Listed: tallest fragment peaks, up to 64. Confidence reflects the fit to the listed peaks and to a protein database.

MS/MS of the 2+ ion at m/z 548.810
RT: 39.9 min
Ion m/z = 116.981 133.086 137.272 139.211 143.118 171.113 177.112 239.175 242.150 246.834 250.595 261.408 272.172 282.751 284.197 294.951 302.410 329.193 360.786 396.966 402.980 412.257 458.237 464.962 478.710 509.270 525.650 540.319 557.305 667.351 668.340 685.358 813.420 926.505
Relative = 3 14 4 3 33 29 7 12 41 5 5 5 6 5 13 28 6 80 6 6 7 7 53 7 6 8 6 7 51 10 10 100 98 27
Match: GLLQQVQ[Deamidated]GPR (prob. 99%)
PTMs: deamidation on Q7
Molecular formula: C47H81N15O15
Bonds covered: 7 of 9
Protein match: Transmembrane protein 214 (TMEM214, Q6NUQ4)
Protein positions: 470-479
Taxon: Homo sapiens
Matched peaks: y6+ (685.36); y7+ (813.42); y3+ (329.19); y4+ (458.24); y5+ (557.31); int. LQ (242.15); a2+ (143.12); b2+ (171.11); y8+ (926.51); b3+ (284.20); y6-NH3+ (668.34); b4+ (412.26); b5+ (540.32); y2+ (272.17)

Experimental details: Species: Homo sapiens. The protease used was trypsin. The fragments were produced by HCD.